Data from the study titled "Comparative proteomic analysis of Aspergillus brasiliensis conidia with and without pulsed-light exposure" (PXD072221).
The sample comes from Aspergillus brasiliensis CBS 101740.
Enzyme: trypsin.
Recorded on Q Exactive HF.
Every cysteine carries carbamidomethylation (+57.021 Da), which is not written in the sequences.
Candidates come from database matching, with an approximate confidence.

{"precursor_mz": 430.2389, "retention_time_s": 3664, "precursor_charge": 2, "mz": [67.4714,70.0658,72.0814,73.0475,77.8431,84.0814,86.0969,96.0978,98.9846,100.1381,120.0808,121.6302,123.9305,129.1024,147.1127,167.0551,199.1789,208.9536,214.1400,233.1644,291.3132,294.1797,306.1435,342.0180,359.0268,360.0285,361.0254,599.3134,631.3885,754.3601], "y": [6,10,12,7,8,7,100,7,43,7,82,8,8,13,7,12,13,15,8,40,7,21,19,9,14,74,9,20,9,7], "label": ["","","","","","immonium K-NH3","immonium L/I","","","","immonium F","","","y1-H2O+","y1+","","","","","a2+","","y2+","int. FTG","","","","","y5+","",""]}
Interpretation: LFTGFFK 0.90
Modifications: none; Elemental formula: C45H62N8O9; Theoretical neutral mass: 858.4640 Da; Error: -0.8 ppm; Bonds covered: 3 of 6; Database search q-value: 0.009; Protein match: aspartyl aminopeptidase (ASPBRDRAFT_116002, A0A1L9UVG8); Position in protein: 480-486; Observed mass: 858.463 Da